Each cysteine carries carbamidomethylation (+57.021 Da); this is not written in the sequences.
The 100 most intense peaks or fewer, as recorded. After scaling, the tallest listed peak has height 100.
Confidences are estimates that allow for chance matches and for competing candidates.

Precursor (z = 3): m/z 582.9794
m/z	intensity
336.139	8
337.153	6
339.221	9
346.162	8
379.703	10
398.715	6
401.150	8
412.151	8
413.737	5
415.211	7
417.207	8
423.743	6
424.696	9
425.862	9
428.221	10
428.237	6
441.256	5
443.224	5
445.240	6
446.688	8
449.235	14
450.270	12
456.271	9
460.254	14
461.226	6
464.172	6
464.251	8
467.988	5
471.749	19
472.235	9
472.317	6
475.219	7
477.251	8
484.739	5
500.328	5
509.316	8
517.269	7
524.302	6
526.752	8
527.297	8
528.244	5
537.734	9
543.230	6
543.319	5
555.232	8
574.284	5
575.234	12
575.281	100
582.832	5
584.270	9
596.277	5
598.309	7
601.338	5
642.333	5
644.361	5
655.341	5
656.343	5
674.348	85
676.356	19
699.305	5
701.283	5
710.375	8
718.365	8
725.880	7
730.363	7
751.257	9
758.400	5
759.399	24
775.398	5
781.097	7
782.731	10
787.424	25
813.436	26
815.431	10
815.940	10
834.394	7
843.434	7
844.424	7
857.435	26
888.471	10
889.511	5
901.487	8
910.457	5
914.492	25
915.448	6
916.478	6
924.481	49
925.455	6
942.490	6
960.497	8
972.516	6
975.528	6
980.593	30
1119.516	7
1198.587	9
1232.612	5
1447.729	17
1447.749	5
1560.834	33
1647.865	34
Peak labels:
460.254,y5+
575.281,y6+ +D
674.348,y7+ +V
787.424,y8+ +I
888.471,y9+ +T
1232.612,y12+ +ENT
1447.729,y14+ +SK
1560.834,y15+ +I
1647.865,y16+ +S
644.361,b6+
758.400,b7+ +N
379.703,b7++
960.497,b9+ +TT
443.224,y5-NH3+
656.343,y7-H2O+
972.516,y10-NH3+
815.431,y16-H2O++
942.490,b9-H2O+
471.749,b9-H2O++
472.235,b9-NH3++
Top candidate: VSISKENTTIVDGAGQK
ID confidence: 99%
Alternatives: none found
Mass error: +0.2 ppm
Intensity explained: 37%
Cleavages seen: 11 of 16
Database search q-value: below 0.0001
From protein: Chaperonin GroEL (groEL, P0CB35)
Organism: Brucella abortus

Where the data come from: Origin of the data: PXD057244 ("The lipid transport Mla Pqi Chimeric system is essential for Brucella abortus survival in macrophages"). The analysed material came from Brucella abortus. The study characterises Mpc, a lipid transport complex with homology to the Mla and Pqi systems, in Brucella abortus, looking at its roles in envelope stress tolerance, macrophage survival and outer membrane vesicle lipid composition. This proteomics dataset is a Strep-tag pull-down of MpcA from a strain carrying chromosomal MpcA-StrepTag, used to identify its interaction partners. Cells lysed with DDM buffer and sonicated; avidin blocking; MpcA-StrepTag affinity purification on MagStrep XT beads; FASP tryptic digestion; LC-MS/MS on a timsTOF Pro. Proteins were digested with trypsin. Acquired on timsTOF Pro.